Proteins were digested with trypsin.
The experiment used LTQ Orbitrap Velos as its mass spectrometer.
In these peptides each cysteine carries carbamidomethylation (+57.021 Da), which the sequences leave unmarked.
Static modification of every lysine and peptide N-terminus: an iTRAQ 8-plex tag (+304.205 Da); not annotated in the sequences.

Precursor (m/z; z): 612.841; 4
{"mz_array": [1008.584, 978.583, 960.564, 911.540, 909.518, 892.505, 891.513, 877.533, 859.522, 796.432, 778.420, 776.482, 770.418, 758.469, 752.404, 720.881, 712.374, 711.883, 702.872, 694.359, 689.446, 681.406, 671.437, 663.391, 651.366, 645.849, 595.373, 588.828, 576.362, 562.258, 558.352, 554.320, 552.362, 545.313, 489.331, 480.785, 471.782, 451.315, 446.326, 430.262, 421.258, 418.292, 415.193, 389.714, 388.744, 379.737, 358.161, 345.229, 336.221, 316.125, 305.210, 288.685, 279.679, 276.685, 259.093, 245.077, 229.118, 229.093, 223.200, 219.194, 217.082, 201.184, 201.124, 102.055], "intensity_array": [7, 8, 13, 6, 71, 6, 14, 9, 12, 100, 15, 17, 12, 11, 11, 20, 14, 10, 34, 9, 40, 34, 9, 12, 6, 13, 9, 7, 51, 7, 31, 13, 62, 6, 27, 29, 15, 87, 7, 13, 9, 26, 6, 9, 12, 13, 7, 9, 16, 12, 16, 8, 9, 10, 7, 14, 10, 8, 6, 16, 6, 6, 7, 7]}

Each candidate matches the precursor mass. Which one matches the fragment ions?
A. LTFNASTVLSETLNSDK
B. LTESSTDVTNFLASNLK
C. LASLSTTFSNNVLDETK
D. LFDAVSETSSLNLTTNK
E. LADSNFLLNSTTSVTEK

C, namely LASLSTTFSNNVLDETK. How many b and y ions match? 2 for A, 2 for B, 14 for C, 2 for D and 4 for E.

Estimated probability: 0.99
Peaks accounted for: 796.43: y4+; 451.32: y1+; 909.52: y5+; 552.36: y2+; 576.36: b3+; 689.45: b4+; 681.41: y3+; 558.35: b3-H2O+; 489.33: b2+; 418.29: b1+; 776.48: b5+; 305.21: cleaved tag; 778.42: y4-H2O+; 891.51: y5-H2O+; 245.08: int. DE; 960.56: b7-H2O+; 316.13: int. SNN; 859.52: b6-H2O+; 663.39: y3-H2O+; 758.47: b5-H2O+; 276.69: y2++; 229.12: int. LD; 389.71: y4-H2O++; 877.53: b6+; 671.44: b4-H2O+; 978.58: b7+; 229.09: int. NN; 102.06: imm E; 358.16: int. LDE; 201.12: int. SL; 1008.58: y6+; 415.19: int. SNNV; 217.08: int. DE-CO